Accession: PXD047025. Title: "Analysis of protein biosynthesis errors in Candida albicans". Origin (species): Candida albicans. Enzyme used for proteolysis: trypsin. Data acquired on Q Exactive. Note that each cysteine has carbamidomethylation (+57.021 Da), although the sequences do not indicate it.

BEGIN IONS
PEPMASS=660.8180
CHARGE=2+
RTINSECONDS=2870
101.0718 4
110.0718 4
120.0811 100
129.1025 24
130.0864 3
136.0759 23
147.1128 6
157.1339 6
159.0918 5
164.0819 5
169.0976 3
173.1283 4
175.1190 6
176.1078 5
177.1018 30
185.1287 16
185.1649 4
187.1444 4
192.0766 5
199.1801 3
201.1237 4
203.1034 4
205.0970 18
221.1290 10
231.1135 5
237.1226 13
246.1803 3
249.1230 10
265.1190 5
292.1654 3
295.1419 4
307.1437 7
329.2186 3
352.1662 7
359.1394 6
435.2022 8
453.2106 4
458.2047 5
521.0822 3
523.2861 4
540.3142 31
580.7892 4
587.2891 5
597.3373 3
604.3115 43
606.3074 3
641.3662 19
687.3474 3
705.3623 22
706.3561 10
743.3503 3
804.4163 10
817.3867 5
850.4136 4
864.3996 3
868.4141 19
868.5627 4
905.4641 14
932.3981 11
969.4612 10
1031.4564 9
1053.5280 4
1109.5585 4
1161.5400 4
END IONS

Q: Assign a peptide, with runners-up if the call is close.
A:
1. GFFTYTPNM(+15.99)VK	99%

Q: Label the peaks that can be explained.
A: imm(F) = 120.0811; y5 = 604.3115; y5-CH4SO = 540.3142; a2 = 177.1018; y1-H2O = 129.1025; imm(Y) = 136.0759; y6 = 705.3623; y7 = 868.4141; b2 = 205.0970; int TY-CO = 237.1226; int FT-CO = 221.1290; int FT = 249.1230; y8 = 969.4612; b4-H2O = 435.2022; b3 = 352.1662; int PNM(+15.99) = 359.1394; y1 = 147.1128; int TY = 265.1190; int FT-H2O = 231.1135; int PNM(+15.99)V = 458.2047; y5-NH3 = 587.2891; int FF = 295.1419; y7-H2O = 850.4136; b4 = 453.2106; y2 = 246.1803; y3-CH4SO = 329.2186; y6-H2O = 687.3474; y1-NH3 = 130.0864

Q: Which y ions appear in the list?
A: y1, y2, y5, y6, y7 and y8.

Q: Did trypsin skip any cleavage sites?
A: No missed sites.

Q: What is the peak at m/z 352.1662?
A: The peak at m/z 352.1662 belongs to b3, i.e. the first 3 residues (GFF), charge 1+.